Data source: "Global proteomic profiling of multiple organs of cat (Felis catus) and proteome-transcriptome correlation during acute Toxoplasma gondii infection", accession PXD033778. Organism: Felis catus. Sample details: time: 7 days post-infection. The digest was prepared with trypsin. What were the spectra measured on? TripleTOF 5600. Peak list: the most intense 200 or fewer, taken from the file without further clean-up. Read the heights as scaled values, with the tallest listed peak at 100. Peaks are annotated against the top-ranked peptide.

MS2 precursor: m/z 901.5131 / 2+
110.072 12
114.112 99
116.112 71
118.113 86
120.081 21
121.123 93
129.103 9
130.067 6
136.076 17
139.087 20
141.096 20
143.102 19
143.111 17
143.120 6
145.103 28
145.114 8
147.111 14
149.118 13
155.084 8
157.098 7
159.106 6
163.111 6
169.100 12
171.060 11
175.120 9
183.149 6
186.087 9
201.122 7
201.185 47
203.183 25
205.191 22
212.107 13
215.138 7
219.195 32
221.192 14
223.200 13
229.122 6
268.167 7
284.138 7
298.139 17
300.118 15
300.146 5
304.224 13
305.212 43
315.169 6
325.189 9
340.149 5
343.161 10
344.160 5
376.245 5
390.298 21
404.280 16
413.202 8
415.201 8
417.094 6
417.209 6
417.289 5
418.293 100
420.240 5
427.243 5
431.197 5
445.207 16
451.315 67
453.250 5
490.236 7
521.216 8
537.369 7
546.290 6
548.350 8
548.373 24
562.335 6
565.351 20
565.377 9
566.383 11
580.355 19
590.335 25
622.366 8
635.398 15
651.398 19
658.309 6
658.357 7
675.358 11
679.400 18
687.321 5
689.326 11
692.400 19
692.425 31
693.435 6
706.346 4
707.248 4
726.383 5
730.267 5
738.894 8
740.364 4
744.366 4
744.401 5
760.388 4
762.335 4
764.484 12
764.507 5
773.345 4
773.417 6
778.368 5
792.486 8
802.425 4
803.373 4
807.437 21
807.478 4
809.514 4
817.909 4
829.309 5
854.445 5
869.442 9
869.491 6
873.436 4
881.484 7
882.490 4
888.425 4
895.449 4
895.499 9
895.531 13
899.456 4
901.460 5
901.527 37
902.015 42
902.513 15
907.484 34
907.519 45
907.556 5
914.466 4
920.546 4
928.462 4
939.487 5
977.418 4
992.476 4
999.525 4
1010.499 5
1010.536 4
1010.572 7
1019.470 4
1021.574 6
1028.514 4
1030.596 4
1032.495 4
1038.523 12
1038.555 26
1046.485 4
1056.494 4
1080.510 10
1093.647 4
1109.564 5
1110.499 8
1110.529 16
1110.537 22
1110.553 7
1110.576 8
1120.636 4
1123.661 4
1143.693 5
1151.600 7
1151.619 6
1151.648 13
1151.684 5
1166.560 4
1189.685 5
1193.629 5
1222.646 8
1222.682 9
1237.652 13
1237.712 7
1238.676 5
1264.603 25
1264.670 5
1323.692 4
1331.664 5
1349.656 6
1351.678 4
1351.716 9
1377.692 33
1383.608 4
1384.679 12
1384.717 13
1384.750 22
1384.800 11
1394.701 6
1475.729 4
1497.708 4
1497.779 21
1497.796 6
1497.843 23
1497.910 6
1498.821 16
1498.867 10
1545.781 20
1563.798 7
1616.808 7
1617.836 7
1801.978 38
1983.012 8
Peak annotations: 114.112 -> tag reporter; 116.112 -> tag reporter; 118.113 -> tag reporter; 305.212 -> tag ion; 343.161 -> internal GGLD; 390.298 -> a1; 418.293 -> b1; 431.197 -> internal DMLA; 445.207 -> internal MLAE; 451.315 -> y1; 537.369 -> a2; 580.355 -> y2; 651.398 -> y3; 679.400 -> b4; 764.484 -> y4; 792.486 -> b5; 895.531 -> y5; 907.519 -> b6; 1010.536 -> y6; 1038.555 -> b7; 1151.648 -> b8; 1222.682 -> b9; 1237.652 -> y9; 1351.716 -> b10; 1384.750 -> y10
ID: (itraq8)-IFGGLDMLAEK(itraq8)
P(correct): 0.99
Elemental formula: C68[13C]14H136N18[15N]2O22S
Protein match: Acidic leucine-rich nuclear phosphoprotein 32 family member (SLC4A1AP, A0ABI7WUU0)
Residues: 195-205
Protein's organism: Felis catus
Neutral mass: 1801.012 Da